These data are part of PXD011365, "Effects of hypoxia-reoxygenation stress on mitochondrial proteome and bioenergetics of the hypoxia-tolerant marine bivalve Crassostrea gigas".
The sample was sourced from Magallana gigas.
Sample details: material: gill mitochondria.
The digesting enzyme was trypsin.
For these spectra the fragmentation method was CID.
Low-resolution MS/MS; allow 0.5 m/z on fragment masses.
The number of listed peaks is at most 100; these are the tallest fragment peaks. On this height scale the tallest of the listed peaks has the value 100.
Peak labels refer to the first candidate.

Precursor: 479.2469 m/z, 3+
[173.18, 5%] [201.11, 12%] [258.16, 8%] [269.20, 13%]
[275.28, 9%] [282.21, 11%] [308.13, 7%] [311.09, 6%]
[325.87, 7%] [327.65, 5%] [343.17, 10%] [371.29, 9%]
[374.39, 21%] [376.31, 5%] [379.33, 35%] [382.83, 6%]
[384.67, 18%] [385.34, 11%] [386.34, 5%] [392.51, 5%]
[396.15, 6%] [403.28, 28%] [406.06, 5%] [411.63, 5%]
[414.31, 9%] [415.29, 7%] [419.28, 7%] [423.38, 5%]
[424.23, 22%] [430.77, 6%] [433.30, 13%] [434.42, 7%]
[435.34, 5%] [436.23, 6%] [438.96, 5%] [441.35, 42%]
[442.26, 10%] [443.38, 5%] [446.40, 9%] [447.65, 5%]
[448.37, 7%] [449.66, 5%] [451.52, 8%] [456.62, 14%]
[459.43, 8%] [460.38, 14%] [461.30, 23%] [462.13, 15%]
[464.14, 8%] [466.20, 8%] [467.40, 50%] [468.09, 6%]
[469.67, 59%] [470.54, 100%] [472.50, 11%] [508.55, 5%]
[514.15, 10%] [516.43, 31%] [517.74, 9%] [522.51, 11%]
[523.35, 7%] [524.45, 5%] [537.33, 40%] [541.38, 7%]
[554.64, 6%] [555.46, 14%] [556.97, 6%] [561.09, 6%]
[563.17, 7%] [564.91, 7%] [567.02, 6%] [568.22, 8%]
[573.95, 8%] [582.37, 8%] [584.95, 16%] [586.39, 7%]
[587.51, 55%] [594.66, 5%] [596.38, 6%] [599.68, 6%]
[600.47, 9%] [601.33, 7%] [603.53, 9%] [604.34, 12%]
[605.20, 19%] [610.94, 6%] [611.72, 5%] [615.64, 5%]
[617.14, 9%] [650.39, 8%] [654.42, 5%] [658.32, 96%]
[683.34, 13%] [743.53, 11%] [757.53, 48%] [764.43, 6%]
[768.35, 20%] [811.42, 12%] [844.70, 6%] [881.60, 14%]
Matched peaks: 374.39 is y3 +QAR, 537.33 is y4 +Y, 269.20 is y4^2, 650.39 is y5 +I, 764.43 is y6 +N, 382.83 is y6^2, 517.74 is y8^2 +RL, 201.11 is b2 +EA, 403.28 is b4 +SD, 541.38 is b5-18, 441.35 is b8-18^2, 173.18 is a2
Assignment: EASDRLNIYQAR (prob. 0.90)
Modifications: none
Theoretical neutral mass: 1434.7215 Da
Precursor mass error: -1.9 ppm
Intensity explained: 14%
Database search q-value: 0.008